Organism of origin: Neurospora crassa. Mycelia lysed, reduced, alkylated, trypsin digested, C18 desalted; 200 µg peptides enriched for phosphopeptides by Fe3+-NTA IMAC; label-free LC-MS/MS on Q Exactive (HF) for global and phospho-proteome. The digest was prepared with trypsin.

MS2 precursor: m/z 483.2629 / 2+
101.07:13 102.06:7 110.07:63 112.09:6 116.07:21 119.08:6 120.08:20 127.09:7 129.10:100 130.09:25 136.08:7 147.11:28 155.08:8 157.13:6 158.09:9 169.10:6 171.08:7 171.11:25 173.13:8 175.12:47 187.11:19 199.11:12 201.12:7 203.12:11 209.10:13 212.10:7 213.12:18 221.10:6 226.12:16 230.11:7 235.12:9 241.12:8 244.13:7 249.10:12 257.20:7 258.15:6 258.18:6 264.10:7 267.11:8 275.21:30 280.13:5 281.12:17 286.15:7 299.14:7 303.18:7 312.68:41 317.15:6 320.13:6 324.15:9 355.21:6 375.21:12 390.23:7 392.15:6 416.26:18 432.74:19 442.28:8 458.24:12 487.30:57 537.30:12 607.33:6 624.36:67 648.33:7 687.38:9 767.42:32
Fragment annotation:
624.36: y5+
110.07: imm H
487.30: y4+
175.12: y1+
312.68: y5++
767.42: y6+
171.11: a2+
432.74: y7++
416.26: y3+
213.12: int(PE[Methyl]-CO)
281.12: int(E[Methyl]H)
101.07: imm Q
209.10: int(HA)
375.21: y6-H2O++
199.11: b2+
158.09: y1-NH3+
324.15: b3-H2O+
241.12: int(PE[Methyl])
303.18: y2+
286.15: y2-NH3+
112.09: imm R-NH3
607.33: y5-NH3+
What it could be:
#1 TPE[Methyl]HALQR, strong
Calculated monoisotopic mass: 964.5090 Da
Protein match: Probable pyridoxal 5'-phosphate synthase subunit pdx-1 (pdx-1, Q9C1K6)
Neutral mass: 964.511 Da
Order not fixed by the main ion series: none